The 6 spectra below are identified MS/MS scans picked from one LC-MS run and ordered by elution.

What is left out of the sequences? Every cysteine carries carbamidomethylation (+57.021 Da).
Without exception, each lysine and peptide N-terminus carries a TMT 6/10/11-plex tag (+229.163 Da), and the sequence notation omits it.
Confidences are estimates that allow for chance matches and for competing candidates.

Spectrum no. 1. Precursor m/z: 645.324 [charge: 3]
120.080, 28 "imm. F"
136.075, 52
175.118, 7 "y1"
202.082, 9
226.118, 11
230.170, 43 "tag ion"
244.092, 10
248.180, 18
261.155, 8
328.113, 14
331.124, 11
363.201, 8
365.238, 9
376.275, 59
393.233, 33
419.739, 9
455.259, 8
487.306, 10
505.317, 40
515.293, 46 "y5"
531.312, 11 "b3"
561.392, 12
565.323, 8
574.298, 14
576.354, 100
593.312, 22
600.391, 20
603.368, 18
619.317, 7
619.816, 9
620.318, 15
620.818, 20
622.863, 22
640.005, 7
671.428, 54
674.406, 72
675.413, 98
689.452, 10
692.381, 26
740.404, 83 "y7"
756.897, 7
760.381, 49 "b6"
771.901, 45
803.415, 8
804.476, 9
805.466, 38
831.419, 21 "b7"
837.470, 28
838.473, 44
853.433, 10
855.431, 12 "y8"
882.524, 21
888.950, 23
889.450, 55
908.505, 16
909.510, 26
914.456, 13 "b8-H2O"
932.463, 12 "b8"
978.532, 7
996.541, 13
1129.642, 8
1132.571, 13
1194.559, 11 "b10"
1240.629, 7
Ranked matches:
1. GPFGGDATFDPQPSGVR: confident, 99%
Calculated mass: 1932.9533 Da
Bond coverage: 8 of 16
Measured neutral mass: 1932.950 Da

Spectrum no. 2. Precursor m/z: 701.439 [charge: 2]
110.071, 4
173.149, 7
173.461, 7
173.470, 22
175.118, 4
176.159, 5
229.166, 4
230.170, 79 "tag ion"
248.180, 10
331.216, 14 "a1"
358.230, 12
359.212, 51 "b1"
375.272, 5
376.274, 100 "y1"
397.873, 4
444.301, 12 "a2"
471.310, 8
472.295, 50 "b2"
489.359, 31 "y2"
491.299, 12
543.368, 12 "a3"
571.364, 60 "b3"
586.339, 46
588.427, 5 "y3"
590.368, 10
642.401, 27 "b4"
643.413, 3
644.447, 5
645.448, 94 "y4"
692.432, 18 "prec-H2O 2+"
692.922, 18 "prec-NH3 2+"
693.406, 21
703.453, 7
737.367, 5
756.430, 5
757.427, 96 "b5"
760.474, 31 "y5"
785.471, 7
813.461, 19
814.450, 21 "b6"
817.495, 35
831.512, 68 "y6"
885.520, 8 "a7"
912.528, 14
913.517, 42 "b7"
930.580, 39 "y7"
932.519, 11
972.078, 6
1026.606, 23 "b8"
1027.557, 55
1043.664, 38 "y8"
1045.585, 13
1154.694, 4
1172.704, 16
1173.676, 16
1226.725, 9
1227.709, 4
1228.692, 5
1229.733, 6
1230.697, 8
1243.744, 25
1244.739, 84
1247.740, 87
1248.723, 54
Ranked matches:
1. ELVADGVLK: confident, 99%
Calculated mass: 1400.8645 Da
Bond coverage: 8 of 8
Measured neutral mass: 1400.863 Da

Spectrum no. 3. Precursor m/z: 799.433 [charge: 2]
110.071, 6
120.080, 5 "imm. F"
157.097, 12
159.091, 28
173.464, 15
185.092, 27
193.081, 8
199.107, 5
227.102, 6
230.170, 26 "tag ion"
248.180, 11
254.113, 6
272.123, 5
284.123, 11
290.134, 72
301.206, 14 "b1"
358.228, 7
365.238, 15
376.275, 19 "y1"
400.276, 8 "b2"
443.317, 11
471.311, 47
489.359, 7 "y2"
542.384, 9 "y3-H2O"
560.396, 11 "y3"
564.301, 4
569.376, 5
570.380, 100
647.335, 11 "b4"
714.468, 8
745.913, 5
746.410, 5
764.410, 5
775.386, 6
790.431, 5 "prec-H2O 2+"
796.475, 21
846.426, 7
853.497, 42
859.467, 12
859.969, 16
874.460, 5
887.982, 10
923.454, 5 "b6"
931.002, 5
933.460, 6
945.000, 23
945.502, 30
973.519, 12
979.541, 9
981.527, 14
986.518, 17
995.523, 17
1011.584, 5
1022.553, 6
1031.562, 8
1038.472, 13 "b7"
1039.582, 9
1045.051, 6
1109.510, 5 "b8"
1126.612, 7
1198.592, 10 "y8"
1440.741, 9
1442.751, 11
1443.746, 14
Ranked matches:
1. AVSCFEDALK: fairly confident, 90%
Calculated mass: 1596.8587 Da
Bond coverage: 7 of 9
Measured neutral mass: 1596.851 Da

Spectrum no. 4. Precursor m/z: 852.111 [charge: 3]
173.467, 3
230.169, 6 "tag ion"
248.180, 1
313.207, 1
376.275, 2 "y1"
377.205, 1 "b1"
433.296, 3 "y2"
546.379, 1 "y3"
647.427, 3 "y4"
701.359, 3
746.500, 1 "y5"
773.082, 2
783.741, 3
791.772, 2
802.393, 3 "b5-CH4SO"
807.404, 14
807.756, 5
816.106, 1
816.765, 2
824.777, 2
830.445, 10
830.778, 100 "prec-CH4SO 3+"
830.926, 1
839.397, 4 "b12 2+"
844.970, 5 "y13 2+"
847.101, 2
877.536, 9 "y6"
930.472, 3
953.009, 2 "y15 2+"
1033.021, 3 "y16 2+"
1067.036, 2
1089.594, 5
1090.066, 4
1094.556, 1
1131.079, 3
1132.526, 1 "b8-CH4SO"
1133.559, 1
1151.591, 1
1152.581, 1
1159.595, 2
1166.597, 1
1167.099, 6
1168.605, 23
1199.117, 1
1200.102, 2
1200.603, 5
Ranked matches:
1. M(ox)LCSEWSGIRPDMVTLGK: fairly confident, 90%
Calculated mass: 2553.3159 Da
Bond coverage: 10 of 17
Measured neutral mass: 2553.311 Da

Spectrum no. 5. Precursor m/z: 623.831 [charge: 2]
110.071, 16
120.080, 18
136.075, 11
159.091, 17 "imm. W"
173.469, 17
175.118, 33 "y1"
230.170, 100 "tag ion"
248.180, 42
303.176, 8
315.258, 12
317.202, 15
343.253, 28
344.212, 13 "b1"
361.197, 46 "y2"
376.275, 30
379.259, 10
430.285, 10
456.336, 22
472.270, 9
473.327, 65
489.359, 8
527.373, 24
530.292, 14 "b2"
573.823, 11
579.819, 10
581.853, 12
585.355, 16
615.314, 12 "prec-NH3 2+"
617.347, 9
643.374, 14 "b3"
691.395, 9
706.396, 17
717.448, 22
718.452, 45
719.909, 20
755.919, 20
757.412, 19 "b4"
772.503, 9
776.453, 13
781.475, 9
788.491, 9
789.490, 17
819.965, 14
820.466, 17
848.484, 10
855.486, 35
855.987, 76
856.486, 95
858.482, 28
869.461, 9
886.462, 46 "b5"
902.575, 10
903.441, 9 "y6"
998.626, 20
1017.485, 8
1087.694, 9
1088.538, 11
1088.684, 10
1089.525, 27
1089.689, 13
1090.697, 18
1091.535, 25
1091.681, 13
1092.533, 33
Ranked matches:
1. NWLNEWR: confident, 99%
Calculated mass: 1245.6457 Da
Bond coverage: 6 of 6
Measured neutral mass: 1245.647 Da

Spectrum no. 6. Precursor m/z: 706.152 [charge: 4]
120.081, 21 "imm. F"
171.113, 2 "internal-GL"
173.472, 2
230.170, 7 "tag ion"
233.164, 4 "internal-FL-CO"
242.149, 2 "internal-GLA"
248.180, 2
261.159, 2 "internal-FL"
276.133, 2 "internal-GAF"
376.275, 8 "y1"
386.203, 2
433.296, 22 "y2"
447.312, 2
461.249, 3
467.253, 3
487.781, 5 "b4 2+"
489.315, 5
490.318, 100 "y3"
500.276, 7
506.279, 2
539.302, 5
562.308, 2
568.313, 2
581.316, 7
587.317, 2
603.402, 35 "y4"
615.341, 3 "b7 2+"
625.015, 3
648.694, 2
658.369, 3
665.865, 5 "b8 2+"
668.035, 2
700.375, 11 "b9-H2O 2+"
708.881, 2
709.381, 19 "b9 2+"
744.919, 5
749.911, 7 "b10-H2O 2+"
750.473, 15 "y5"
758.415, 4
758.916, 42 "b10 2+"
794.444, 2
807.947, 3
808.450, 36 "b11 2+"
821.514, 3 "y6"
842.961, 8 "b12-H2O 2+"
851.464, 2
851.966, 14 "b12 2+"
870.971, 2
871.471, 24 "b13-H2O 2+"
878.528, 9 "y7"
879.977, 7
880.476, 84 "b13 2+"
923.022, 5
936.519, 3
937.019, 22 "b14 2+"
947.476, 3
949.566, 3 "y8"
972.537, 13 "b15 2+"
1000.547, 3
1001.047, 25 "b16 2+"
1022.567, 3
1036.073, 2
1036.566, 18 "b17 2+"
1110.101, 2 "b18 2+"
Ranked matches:
1. EEEKPSATSVVSGLAGAFLGGK: confident, 99%
Calculated mass: 2820.5842 Da
Bond coverage: 16 of 21
Measured neutral mass: 2820.579 Da

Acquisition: The specimen is from Thermochaetoides thermophila. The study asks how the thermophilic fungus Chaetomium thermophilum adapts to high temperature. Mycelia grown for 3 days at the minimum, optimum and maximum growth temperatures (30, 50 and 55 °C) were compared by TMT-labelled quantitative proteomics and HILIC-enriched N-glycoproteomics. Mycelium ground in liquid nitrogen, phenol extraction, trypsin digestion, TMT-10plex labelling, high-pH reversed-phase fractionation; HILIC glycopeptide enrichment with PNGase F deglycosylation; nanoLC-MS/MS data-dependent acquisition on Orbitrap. Recorded for this sample: strain: CGMCC 3.17990; material: mycelium; medium: CCM medium; time: 3 days growth; temperature: 30, 50 and 55 °C mixed in one TMT set; fraction: 17. Proteolytic enzyme: trypsin. MS2 spectra: HCD, acquired on Q Exactive Plus.